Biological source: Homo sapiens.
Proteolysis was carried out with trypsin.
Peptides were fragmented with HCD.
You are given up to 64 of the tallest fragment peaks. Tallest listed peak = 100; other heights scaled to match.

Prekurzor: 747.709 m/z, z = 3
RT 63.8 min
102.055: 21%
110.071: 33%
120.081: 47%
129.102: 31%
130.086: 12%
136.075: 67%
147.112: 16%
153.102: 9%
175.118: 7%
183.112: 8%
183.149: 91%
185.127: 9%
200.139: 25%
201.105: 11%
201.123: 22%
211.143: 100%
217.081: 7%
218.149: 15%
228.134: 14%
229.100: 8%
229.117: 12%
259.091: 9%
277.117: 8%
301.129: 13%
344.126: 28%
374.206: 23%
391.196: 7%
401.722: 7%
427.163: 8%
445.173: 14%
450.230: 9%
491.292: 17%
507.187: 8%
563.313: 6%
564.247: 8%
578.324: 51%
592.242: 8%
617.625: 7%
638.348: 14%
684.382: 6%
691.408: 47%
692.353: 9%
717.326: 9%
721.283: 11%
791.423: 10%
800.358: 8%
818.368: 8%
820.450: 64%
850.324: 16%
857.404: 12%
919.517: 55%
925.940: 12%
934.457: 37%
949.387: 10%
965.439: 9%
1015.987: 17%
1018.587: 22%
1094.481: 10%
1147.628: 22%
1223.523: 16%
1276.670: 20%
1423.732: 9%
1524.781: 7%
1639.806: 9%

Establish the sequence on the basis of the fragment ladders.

The precursor, m/z 747.709 with charge state 3+, has neutral mass 2240.105 Da.

y series, reading in from the C-terminus, initial value water plus a proton (19.018):
y1 147.112: +128.094 = K
y? 491.292: +344.180 = a stretch of undetermined residues
y? 578.324: +87.032 = S
y? 691.408: +113.084 = L/I
y? 820.450: +129.042 = E
y? 919.517: +99.067 = V
y? 1018.587: +99.070 = V
y? 1147.628: +129.041 = E
y? 1276.670: +129.042 = E
y? 1423.732: +147.062 = F
y? 1524.781: +101.049 = T
y? 1639.806: +115.025 = D
Last y ion to MH+: 601.31 = a stretch of undetermined residues

b-ion series, N-terminus onward, starting at 1.007 (a proton):
b2 211.143: +210.136 = a mass that would fit L/I + P
b3 374.206: +163.063 = Y
b? 717.326: +343.120 = a stretch of undetermined residues
b? 818.368: +101.042 = T
b? 965.439: +147.071 = F
b? 1094.481: +129.042 = E
b? 1223.523: +129.042 = E

Across the two ladders, b 374.206 to the complement of y 1639.806: 228.11 = a mass that would fit D + L/I, or E + V, or M + P

Combined: [210.136 Da]Y[228.11 Da]DTFEEVVELS[344.180 Da]K. These steps give only the mass of each gap. I and L are not distinguished.

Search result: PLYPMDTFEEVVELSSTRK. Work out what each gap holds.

210.136 = PL (calculated 210.137)
228.11 = PM (calculated 228.093)
344.180 = STR (calculated 344.181)
Calculated mass 2240.103 Da; observed 2240.105 Da.

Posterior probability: 99%
What each peak is: 147.11 [y1+ +K]; 491.29 [y4+ +STR]; 578.32 [y5+ +S]; 691.41 [y6+ +L]; 820.45 [y7+ +E]; 919.52 [y8+ +V]; 1018.59 [y9+ +V]; 1147.63 [y10+ +E]; 1276.67 [y11+ +E]; 1423.73 [y12+ +F]; 1524.78 [y13+ +T]; 1639.81 [y14+ +D]; 934.46 [y16++ +PM]; 1015.99 [y17++ +Y]; 211.14 [b2+ +PL]; 374.21 [b3+ +Y]; 717.33 [b6+ +PMD]; 818.37 [b7+ +T]; 965.44 [b8+ +F]; 1094.48 [b9+ +E]; 1223.52 [b10+ +E]; 129.10 [y1-H2O+]; 130.09 [y1-NH3+]; 401.72 [y7-H2O++]; 925.94 [y16-NH3++]; 800.36 [b7-H2O+]; 183.15 [a2+]; 183.11 [int(LS-H2O)]; 201.11 [int(PM-CO)]; 201.12 [int(LS)]; 217.08 [int(DT)]; 229.10 [int(PM)]; 229.12 [int(EV)]; 259.09 [int(EE)]; 277.12 [int(FE)]; 344.13 [int(PMD)]; 445.17 [int(PMDT)]; 507.19 [int(YPMD)]; 592.24 [int(PMDTF)]; 721.28 [int(PMDTFE)]; 102.06 [Imm-E]; 120.08 [Imm-F]; 136.08 [Imm-Y]